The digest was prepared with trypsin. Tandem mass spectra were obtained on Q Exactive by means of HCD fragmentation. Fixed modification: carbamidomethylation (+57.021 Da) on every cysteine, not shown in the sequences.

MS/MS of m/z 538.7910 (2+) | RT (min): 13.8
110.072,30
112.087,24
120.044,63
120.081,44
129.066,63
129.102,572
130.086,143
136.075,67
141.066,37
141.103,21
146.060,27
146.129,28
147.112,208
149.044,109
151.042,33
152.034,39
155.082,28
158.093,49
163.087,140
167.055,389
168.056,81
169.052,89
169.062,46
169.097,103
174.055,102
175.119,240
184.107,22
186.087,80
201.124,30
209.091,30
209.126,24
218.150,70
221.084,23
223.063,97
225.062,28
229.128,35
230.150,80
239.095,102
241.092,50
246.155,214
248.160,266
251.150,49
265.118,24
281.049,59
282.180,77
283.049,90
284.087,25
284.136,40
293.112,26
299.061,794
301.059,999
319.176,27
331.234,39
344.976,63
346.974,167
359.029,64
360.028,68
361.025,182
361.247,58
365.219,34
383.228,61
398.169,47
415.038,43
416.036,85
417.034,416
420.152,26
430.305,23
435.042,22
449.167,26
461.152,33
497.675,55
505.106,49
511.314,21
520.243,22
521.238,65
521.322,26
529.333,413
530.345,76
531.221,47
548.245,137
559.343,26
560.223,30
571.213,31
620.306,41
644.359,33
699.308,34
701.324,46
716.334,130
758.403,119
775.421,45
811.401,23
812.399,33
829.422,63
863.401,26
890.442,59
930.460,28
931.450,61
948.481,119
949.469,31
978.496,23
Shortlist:
- KW[Trp->Kynurenin]NDPAITK (strong)
Modified residues: oxidation to kynurenine on W2
Calculated monoisotopic mass: 1075.5662 Da
Error: +1.1 ppm
Share of listed intensity explained: 29%
Residues whose order the peaks leave open: P5-A6
Ions assigned:
| m/z | ion |
|---|---|
| 147.112 | y1 |
| 248.160 | y2 |
| 361.247 | y3 |
| 529.333 | y5 |
| 644.359 | y6 |
| 758.403 | y7 |
| 948.481 | y8 |
| 319.176 | b2 |
| 548.245 | b4 |
| 716.334 | b6 |
| 829.422 | b7 |
| 930.460 | b8 |
| 129.102 | y1-H2O |
| 130.086 | y1-NH3 |
| 230.150 | y2-H2O |
| 931.450 | y8-NH3 |
| 531.221 | b4-NH3 |
| 699.308 | b6-NH3 |
| 811.401 | b7-H2O |
| 812.399 | b7-NH3 |
| 282.180 | internal-PAI |
| 383.228 | internal-PAIT |
| 398.169 | internal-NDPA |
| 420.152 | internal-W[Trp->Kynurenin]ND |